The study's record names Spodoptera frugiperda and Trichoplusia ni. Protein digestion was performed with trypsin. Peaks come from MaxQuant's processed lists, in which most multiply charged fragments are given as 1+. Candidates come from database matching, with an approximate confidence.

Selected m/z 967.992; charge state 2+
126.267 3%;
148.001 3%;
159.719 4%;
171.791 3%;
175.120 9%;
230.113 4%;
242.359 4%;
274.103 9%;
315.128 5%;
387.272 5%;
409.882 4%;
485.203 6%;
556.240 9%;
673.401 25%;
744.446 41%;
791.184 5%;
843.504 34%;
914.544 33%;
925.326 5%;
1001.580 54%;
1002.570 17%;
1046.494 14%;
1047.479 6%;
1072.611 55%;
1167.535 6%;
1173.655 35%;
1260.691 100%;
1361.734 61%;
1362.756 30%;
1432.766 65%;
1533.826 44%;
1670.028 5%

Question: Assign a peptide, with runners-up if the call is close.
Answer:
- SGEQTATSTASAVAGGATVLR	secure

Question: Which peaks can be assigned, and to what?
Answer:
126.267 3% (?);
148.001 3% (?);
159.719 4% (?);
171.791 3% (?);
175.120 9% (y1);
230.113 4% (internal QT);
242.359 4% (?);
274.103 9% (b3);
315.128 5% (internal GEQ);
387.272 5% (y3);
409.882 4% (?);
485.203 6% (b5-H2O);
556.240 9% (b6-H2O);
673.401 25% (y7);
744.446 41% (y8);
791.184 5% (?);
843.504 34% (y9);
914.544 33% (y10);
925.326 5% (?);
1001.580 54% (y11);
1002.570 17% (?);
1046.494 14% (?);
1047.479 6% (?);
1072.611 55% (y12);
1167.535 6% (?);
1173.655 35% (y13);
1260.691 100% (y14);
1361.734 61% (y15);
1362.756 30% (?);
1432.766 65% (y16);
1533.826 44% (y17);
1670.028 5% (?)

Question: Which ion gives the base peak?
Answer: The ion observed at m/z 1260.691 is y14. It represents the last 14 residues (STASAVAGGATVLR), charge 1+.

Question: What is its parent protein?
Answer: Host cell factor 1 (LOC113499867, A0A7E5W6G8, Trichoplusia ni), residues 698 to 718.